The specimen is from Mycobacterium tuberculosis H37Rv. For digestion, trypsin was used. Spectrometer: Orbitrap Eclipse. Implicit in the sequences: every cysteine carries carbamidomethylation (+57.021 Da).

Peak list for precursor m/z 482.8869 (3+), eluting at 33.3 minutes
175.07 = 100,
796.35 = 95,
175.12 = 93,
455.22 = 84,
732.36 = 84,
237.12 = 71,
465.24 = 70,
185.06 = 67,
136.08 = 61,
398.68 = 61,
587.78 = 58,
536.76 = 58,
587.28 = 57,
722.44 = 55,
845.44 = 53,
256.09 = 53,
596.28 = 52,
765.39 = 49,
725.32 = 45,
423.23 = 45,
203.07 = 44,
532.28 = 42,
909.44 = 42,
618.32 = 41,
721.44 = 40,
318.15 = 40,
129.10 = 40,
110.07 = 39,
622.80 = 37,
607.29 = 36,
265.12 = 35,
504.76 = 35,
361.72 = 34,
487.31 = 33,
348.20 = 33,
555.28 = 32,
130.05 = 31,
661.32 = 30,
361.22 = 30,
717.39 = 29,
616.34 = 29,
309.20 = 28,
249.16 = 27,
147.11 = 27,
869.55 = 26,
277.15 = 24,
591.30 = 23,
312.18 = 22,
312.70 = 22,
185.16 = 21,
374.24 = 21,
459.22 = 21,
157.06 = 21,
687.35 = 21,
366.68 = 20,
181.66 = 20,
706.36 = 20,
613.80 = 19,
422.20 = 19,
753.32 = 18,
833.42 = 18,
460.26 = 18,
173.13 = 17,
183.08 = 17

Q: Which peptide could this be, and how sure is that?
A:
* DSATYLAEHM(ox)HR, firm

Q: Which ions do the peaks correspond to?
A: 110.07 [immonium H]; 136.08 [immonium Y]; 175.07 [a2]; 175.12 [y1]; 185.06 [b2-H2O]; 203.07 [b2]; 237.12 [int TY-CO]; 249.16 [int YL-CO]; 256.09 [b3-H2O]; 265.12 [int TY]; 277.15 [int YL]; 312.18 [y2]; 366.68 [y6-CH4SO(2+)]; 398.68 [y6(2+)]; 423.23 [y7-CH4SO(2+)]; 455.22 [y7(2+)]; 459.22 [y3]; 504.76 [y8-CH4SO(2+)]; 532.28 [y4-CH4SO]; 536.76 [y8(2+)]; 555.28 [y9-CH4SO(2+)]; 587.28 [y9(2+)]; 587.78 [y9(2+) isotope]; 596.28 [y4]; 613.80 [y10-H2O(2+)]; 622.80 [y10(2+)]; 661.32 [y5-CH4SO]; 725.32 [y5]; 732.36 [y6-CH4SO]; 796.35 [y6]; 845.44 [y7-CH4SO]; 909.44 [y7]

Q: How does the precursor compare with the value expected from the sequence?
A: The error is +2.1 ppm, given a calculated m/z of 482.8859.

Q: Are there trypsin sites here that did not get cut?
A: No.